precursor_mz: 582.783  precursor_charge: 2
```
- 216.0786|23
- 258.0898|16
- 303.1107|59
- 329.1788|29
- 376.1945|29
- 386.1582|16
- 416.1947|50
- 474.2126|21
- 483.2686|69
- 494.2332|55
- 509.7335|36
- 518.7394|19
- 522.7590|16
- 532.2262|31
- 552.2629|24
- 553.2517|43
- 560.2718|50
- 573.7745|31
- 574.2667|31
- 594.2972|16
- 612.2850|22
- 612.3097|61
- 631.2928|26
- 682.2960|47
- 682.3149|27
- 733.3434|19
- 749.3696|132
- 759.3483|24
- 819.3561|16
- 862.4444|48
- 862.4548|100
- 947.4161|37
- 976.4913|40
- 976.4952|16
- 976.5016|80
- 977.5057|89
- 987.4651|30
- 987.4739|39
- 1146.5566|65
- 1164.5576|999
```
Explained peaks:
- 303.1107: b2
- 329.1788: y3-17
- 416.1947: b3
- 474.2126: b7^2+
- 483.2686: y4
- 494.2332: int NIHE
- 509.7335: b8^2+
- 532.2262: int HEHQ
- 553.2517: b4
- 573.7745: p-18^2+
- 574.2667: p-17^2+
- 594.2972: y5-18
- 612.3097: y5
- 682.2960: b5
- 749.3696: y6
- 819.3561: b6
- 862.4548: y7
- 947.4161: b7
- 976.4952: y8
- 1164.5576: p
Potential peptides: {"[Carbamidomethyl]-MNIHEHQAK": 0.80, "M[Carbamidomethyl]NIHEHQAK": 0.10}
The site of the modification is ambiguous.
Protein: Succinate--CoA ligase [ADP-forming] subunit beta (sucC, B8GYZ1) | Residues: 1-9 | Protein's organism: Caulobacter vibrioides

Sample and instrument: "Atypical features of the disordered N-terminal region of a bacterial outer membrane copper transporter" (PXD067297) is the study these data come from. The biological material was derived from Caulobacter vibrioides NA1000. Enzyme used for proteolysis: trypsin. The experiment used timsTOF Pro as its mass spectrometer.